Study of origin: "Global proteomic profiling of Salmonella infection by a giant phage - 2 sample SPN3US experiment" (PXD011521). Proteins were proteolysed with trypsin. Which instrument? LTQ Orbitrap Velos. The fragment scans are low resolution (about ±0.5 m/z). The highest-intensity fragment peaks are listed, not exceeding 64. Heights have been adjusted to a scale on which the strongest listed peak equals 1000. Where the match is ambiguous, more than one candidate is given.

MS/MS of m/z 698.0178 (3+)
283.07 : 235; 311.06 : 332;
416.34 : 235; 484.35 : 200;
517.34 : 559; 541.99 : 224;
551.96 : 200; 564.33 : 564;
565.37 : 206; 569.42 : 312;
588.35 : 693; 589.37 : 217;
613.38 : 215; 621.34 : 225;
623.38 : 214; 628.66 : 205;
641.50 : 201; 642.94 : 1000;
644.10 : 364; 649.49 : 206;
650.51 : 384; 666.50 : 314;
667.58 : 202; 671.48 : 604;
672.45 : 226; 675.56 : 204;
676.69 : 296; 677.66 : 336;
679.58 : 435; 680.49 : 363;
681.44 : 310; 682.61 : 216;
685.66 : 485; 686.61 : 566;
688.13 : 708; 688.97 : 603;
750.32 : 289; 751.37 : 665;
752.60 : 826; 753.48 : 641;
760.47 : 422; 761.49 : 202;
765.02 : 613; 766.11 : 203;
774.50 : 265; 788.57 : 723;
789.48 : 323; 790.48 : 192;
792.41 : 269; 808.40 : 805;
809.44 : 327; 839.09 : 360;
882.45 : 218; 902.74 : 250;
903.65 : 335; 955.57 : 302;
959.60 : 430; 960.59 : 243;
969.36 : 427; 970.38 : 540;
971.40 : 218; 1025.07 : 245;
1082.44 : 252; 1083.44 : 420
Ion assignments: 416.34 [y3]; 517.34 [y4]; 588.35 [y5]; 751.37 [y6]; 808.40 [y7]; 955.57 [y8]; 551.96 [y9 2+]; 765.02 [y13 2+]; 564.33 [b5]; 774.50 [b7]; 569.42 [b10 2+]; 642.94 [b11 2+]; 671.48 [b12 2+]; 788.57 [b14 2+]; 839.09 [b15 2+]; 959.60 [b17 2+]; 565.37 [b5 isotope]; 589.37 [y5 isotope]; 809.44 [y7 isotope]
Best candidate: IHAE(me)VPLSEM(ox)FGYATQLR
Posterior probability: 0.70
Not ruled out: IHAEVPLSE(me)M(ox)FGYATQLR (0.10)
Localization is not certain.
Measured neutral mass: 2091.032 Da